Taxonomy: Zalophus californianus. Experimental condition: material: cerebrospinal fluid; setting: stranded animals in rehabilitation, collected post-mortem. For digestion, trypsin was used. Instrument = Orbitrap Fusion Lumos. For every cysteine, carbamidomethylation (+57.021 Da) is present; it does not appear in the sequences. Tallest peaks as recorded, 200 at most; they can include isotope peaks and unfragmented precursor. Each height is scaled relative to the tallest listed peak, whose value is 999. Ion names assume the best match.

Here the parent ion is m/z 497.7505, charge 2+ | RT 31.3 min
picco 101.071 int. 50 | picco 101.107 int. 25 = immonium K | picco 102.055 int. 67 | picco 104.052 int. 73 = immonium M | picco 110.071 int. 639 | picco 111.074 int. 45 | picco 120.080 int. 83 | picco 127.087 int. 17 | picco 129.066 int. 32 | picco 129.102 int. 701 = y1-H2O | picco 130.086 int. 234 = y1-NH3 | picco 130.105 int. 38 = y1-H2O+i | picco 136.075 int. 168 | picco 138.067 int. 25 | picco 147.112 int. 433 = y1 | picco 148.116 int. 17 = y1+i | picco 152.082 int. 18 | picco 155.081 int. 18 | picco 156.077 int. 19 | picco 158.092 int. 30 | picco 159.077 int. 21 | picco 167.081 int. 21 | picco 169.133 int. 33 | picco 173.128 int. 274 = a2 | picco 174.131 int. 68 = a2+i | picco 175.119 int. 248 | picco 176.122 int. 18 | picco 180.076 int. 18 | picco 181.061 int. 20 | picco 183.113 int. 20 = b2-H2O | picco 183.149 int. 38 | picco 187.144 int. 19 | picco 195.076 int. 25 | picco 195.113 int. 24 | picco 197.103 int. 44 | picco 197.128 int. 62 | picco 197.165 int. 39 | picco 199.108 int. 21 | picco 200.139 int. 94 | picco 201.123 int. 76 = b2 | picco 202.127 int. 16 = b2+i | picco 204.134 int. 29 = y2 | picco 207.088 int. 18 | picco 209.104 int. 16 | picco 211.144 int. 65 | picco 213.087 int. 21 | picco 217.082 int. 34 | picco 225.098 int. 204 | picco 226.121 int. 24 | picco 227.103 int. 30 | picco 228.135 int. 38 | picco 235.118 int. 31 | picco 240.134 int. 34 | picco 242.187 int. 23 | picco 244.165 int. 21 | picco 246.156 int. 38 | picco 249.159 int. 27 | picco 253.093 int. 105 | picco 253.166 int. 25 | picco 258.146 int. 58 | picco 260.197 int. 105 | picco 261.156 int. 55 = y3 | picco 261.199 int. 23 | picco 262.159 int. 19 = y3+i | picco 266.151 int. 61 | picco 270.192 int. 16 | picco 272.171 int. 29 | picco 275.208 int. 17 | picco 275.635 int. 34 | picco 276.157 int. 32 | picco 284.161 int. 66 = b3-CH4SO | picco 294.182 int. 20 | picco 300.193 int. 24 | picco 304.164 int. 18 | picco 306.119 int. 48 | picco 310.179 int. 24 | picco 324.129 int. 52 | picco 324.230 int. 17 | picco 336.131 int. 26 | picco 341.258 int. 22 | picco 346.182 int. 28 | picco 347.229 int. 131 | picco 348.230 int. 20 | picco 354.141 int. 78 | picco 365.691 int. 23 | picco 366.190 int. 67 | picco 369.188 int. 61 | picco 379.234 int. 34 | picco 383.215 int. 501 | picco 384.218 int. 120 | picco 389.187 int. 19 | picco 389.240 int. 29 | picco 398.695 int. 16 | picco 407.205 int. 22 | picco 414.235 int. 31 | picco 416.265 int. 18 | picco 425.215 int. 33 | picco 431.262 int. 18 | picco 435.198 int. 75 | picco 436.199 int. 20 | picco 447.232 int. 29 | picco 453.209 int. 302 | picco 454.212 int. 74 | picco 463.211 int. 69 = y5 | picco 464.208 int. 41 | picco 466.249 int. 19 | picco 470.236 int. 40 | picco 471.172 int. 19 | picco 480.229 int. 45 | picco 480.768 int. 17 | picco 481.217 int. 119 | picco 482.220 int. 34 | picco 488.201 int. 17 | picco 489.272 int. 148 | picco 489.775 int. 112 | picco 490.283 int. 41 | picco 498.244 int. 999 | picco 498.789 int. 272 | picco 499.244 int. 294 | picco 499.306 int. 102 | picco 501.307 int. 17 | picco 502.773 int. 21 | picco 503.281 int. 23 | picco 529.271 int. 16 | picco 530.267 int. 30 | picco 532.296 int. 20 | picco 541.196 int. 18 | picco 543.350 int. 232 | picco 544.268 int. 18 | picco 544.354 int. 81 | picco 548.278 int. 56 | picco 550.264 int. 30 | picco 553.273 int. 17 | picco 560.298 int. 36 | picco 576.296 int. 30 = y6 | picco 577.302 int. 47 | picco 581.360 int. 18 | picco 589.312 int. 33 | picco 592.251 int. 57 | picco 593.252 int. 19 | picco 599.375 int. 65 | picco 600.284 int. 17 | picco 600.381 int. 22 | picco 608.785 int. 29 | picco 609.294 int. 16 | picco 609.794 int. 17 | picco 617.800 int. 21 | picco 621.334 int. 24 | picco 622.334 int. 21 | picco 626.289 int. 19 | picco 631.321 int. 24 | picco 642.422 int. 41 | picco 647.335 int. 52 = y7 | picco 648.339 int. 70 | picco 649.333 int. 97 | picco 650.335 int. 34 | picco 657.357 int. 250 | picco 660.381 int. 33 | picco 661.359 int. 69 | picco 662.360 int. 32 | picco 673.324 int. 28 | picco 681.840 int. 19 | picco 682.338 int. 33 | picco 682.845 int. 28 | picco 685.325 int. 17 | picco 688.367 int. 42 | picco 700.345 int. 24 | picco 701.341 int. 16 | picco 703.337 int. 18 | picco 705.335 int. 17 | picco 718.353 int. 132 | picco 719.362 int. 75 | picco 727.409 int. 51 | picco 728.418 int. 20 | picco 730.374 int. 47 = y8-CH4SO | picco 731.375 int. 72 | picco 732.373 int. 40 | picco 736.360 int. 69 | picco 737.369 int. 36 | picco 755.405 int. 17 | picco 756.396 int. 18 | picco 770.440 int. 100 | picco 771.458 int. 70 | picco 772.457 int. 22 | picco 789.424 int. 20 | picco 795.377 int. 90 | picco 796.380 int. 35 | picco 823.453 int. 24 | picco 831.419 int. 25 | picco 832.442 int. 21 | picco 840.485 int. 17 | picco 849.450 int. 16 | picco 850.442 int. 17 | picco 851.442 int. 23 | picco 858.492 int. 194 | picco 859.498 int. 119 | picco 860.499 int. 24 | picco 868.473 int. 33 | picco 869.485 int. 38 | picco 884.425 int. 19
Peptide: SIM(+15.99)ALSDGGK (fairly high)
Modifications: oxidation on M3
Error: +6.4 ppm
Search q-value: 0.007
Protein match: Calbindin (CALB1, A0A6J2ETV1)
Protein positions: 237-246
Organism: Zalophus californianus
Neutral mass: 993.486 Da
Residues the ladder does not order: S1-I2, S6-D7